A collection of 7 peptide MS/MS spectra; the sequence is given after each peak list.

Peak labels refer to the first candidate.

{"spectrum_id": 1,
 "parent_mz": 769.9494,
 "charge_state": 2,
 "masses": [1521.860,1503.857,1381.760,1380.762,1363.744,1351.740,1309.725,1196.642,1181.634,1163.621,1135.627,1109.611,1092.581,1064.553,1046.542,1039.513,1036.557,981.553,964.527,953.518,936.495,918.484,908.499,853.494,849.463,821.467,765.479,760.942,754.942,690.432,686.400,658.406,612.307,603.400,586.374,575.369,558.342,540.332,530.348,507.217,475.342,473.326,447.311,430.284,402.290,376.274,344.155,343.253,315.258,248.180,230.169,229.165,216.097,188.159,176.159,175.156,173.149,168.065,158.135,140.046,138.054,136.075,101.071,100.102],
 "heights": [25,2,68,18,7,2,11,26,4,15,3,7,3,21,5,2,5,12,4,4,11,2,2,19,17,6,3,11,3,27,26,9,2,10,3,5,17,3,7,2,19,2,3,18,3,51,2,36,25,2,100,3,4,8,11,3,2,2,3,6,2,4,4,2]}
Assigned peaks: 376.274 -> y(1); 475.342 -> y(2); 603.400 -> y(3); 690.432 -> y(4); 853.494 -> y(5); 981.553 -> y(6); 1109.611 -> y(7); 1196.642 -> y(8); 343.253 -> b(1); 430.284 -> b(2); 558.342 -> b(3); 686.400 -> b(4); 849.463 -> b(5); 936.495 -> b(6); 1064.553 -> b(7); 1163.621 -> b(8); 586.374 -> y(3)-NH3; 964.527 -> y(6)-NH3; 1092.581 -> y(7)-NH3; 540.332 -> b(3)-H2O; 918.484 -> b(6)-H2O; 1046.542 -> b(7)-H2O; 315.258 -> a(1); 402.290 -> a(2); 530.348 -> a(3); 658.406 -> a(4); 821.467 -> a(5); 908.499 -> a(6); 1036.557 -> a(7); 1135.627 -> a(8); 760.942 -> precursor-H2O²⁺; 216.097 -> int(SQ); 344.155 -> int(SQQ); 507.217 -> int(SQQY); 101.071 -> imm(Q); 136.075 -> imm(Y); 230.169 -> tag ion
Putative IDs: {"[TMT6plex]-LSQQYSQVK[TMT6plex]": 0.99}
Monoisotopic mass: 1537.8870 Da; Residues the ladder does not order: none

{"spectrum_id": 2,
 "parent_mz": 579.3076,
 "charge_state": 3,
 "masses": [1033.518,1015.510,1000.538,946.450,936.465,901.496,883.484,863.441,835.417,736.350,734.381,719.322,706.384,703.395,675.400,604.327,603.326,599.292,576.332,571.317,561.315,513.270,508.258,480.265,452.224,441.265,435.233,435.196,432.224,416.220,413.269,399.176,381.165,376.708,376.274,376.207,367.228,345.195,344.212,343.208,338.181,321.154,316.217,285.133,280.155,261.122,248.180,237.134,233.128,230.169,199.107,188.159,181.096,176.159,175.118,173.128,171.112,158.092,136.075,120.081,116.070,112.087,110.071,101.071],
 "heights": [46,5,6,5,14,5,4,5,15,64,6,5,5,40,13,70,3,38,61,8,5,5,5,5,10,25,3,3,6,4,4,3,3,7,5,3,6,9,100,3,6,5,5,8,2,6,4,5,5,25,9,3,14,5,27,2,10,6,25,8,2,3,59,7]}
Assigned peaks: 175.118 -> y(1); 338.181 -> y(2); 452.224 -> y(3); 599.292 -> y(4); 736.350 -> y(5); 835.417 -> y(6); 936.465 -> y(7); 1033.518 -> y(8); 344.212 -> b(1); 441.265 -> b(2); 604.327 -> b(3); 703.395 -> b(4); 901.496 -> b(6); 158.092 -> y(1)-NH3; 321.154 -> y(2)-NH3; 435.196 -> y(3)-NH3; 719.322 -> y(5)-NH3; 1015.510 -> y(8)-H2O; 508.258 -> y(8)-H2O²⁺; 883.484 -> b(6)-H2O; 316.217 -> a(1); 413.269 -> a(2); 576.332 -> a(3); 675.400 -> a(4); 171.112 -> int(PT-CO); 181.096 -> int(PT-H2O); 199.107 -> int(PT); 233.128 -> int(PY-CO); 237.134 -> int(VH); 261.122 -> int(PY); 285.133 -> int(HF); 399.176 -> int(HFN); 435.233 -> int(PTVH); 110.071 -> imm(H); 112.087 -> imm(R-NH3); 120.081 -> imm(F); 136.075 -> imm(Y); 230.169 -> tag ion
Putative IDs: {"[TMT6plex]-NPYVPTVHFNYR": 0.99}
Monoisotopic mass: 1734.9045 Da; Residues the ladder does not order: none

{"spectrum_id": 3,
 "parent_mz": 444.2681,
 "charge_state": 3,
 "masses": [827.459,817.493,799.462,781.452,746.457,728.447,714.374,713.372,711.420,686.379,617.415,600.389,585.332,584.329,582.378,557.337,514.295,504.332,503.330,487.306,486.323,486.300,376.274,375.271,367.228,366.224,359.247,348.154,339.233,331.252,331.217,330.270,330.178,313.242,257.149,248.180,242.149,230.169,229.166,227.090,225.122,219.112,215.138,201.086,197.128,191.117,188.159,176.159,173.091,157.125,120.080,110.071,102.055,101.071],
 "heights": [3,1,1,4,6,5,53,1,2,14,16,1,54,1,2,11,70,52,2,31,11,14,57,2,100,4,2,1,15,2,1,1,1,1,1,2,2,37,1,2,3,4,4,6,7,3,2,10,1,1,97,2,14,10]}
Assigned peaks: 376.274 -> y(1); 504.332 -> y(2); 617.415 -> y(3); 746.457 -> y(4); 817.493 -> y(5); 367.228 -> b(1); 514.295 -> b(2); 585.332 -> b(3); 714.374 -> b(4); 827.459 -> b(5); 359.247 -> y(1)-NH3; 486.323 -> y(2)-H2O; 487.306 -> y(2)-NH3; 600.389 -> y(3)-NH3; 728.447 -> y(4)-H2O; 339.233 -> a(1); 486.300 -> a(2); 557.337 -> a(3); 686.379 -> a(4); 799.462 -> a(5); 173.091 -> int(AE-CO); 191.117 -> int(FA-CO); 201.086 -> int(AE); 219.112 -> int(FA); 242.149 -> int(LQ); 348.154 -> int(FAE); 101.071 -> imm(Q); 102.055 -> imm(E); 110.071 -> imm(H); 120.080 -> imm(F); 230.169 -> tag ion
Putative IDs: {"[TMT6plex]-HFAELQK[TMT6plex]": 0.99}
Monoisotopic mass: 1329.7811 Da; Residues the ladder does not order: none

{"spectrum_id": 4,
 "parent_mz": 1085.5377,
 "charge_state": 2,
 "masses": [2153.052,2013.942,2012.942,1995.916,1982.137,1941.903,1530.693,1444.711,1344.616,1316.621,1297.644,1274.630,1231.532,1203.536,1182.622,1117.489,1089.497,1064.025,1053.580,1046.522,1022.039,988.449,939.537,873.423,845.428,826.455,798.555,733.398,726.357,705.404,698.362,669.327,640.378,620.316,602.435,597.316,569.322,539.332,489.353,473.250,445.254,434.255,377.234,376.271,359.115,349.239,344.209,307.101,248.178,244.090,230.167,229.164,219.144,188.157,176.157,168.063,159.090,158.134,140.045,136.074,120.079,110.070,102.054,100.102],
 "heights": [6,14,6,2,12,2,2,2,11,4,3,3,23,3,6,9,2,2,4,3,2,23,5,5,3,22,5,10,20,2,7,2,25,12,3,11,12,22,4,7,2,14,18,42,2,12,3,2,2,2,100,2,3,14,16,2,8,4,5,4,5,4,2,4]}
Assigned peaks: 376.271 -> y(1); 539.332 -> y(2); 640.378 -> y(3); 826.455 -> y(4); 939.537 -> y(5); 1053.580 -> y(6); 1182.622 -> y(7); 1297.644 -> y(8); 1444.711 -> y(9); 377.234 -> b(1); 434.255 -> b(2); 597.316 -> b(3); 726.357 -> b(4); 873.423 -> b(5); 988.449 -> b(6); 1117.489 -> b(7); 1231.532 -> b(8); 1344.616 -> b(9); 1530.693 -> b(10); 349.239 -> a(1); 569.322 -> a(3); 698.362 -> a(4); 845.428 -> a(5); 1089.497 -> a(7); 1203.536 -> a(8); 1316.621 -> a(9); 244.090 -> int(EN); 359.115 -> int(DEN); 102.054 -> imm(E); 120.079 -> imm(F); 136.074 -> imm(Y); 159.090 -> imm(W); 230.167 -> tag ion
Putative IDs: {"[TMT6plex]-FGYEFDENIWTYK[TMT6plex]": 0.99}
Monoisotopic mass: 2169.0825 Da; Residues the ladder does not order: none

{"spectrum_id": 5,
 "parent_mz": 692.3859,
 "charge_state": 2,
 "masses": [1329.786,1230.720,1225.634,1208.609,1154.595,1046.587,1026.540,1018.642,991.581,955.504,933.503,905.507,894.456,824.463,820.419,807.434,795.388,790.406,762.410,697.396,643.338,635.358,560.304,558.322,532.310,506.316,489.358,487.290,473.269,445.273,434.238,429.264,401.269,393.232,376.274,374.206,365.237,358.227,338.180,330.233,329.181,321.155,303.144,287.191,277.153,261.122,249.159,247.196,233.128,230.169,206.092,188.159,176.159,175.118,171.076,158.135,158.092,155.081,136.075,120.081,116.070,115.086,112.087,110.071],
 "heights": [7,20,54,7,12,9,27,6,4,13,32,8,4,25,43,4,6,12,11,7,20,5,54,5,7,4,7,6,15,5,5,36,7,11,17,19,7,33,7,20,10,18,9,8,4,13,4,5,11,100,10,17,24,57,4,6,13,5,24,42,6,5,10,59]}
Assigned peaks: 175.118 -> y(1); 338.180 -> y(2); 824.463 -> y(6); 955.504 -> y(7); 1026.540 -> y(8); 358.227 -> b(1); 429.264 -> b(2); 560.304 -> b(3); 820.419 -> b(5); 933.503 -> b(6); 1046.587 -> b(7); 158.092 -> y(1)-NH3; 321.155 -> y(2)-NH3; 434.238 -> y(3)-NH3; 807.434 -> y(6)-NH3; 330.233 -> a(1); 401.269 -> a(2); 532.310 -> a(3); 905.507 -> a(6); 233.128 -> int(PY-CO); 249.159 -> int(YL-CO); 261.122 -> int(PY); 277.153 -> int(YL); 374.206 -> int(PYL); 487.290 -> int(PYLI); 112.087 -> imm(R-NH3); 136.075 -> imm(Y); 230.169 -> tag ion
Putative IDs: {"[TMT6plex]-QAMPYLIYR": 0.99}
Monoisotopic mass: 1382.7583 Da; Residues the ladder does not order: P4-Y5

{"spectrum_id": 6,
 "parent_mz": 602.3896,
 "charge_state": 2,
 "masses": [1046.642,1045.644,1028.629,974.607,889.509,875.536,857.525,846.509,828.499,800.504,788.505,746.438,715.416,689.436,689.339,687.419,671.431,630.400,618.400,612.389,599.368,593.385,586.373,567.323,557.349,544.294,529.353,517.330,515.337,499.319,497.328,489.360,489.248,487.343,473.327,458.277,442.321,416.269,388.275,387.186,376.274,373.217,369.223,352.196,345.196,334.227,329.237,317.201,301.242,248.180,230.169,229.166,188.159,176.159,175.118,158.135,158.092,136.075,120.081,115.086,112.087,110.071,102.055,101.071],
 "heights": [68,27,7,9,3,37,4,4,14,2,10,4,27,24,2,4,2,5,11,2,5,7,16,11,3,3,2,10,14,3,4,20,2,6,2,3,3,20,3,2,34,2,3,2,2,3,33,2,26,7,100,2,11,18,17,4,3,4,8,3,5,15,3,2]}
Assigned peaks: 376.274 -> y(1); 489.360 -> y(2); 618.400 -> y(3); 689.436 -> y(4); 788.505 -> y(5); 875.536 -> y(6); 329.237 -> b(1); 416.269 -> b(2); 515.337 -> b(3); 586.373 -> b(4); 715.416 -> b(5); 828.499 -> b(6); 671.431 -> y(4)-H2O; 857.525 -> y(6)-H2O; 497.328 -> b(3)-H2O; 301.242 -> a(1); 388.275 -> a(2); 487.343 -> a(3); 687.419 -> a(5); 800.504 -> a(6); 593.385 -> precursor-H2O²⁺; 387.186 -> int(SVAE); 102.055 -> imm(E); 230.169 -> tag ion
Putative IDs: {"[TMT6plex]-VSVAELK[TMT6plex]": 0.99}
Monoisotopic mass: 1202.7640 Da; Residues the ladder does not order: none

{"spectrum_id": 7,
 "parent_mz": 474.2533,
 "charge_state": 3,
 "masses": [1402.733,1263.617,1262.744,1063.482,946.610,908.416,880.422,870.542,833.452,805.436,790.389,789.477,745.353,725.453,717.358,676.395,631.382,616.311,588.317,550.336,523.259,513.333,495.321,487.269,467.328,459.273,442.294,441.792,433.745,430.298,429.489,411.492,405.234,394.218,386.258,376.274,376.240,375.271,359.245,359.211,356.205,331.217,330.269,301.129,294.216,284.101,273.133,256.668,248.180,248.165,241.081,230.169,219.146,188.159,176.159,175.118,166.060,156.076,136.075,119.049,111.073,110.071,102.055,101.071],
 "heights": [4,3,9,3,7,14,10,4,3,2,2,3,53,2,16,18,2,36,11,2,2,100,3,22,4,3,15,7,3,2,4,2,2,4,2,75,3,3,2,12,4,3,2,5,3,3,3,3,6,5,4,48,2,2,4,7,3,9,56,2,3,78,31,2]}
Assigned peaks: 376.274 -> y(1); 513.333 -> y(2); 676.395 -> y(3); 805.436 -> y(4); 359.211 -> b(1); 487.269 -> b(2); 616.311 -> b(3); 745.353 -> b(4); 908.416 -> b(5); 359.245 -> y(1)-NH3; 495.321 -> y(2)-H2O; 394.218 -> y(4)-H2O²⁺; 523.259 -> y(6)-NH3²⁺; 331.217 -> a(1); 459.273 -> a(2); 588.317 -> a(3); 717.358 -> a(4); 880.422 -> a(5); 273.133 -> int(YH-CO); 301.129 -> int(YH); 101.071 -> imm(Q); 102.055 -> imm(E); 110.071 -> imm(H); 136.075 -> imm(Y); 230.169 -> tag ion; 111.073 -> imm(H) isotope
Putative IDs: {"[TMT6plex]-EQEEYHK[TMT6plex]": 0.99}
Monoisotopic mass: 1419.7400 Da; Residues the ladder does not order: none

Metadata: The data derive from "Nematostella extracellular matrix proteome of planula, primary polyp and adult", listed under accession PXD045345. Derived from Nematostella vectensis. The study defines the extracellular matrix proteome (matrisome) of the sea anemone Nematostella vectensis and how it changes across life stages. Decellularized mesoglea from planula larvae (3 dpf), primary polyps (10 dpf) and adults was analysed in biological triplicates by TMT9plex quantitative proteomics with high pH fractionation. Proteins were cut into peptides with trypsin. The mass spectrometer used for acquisition was Q Exactive.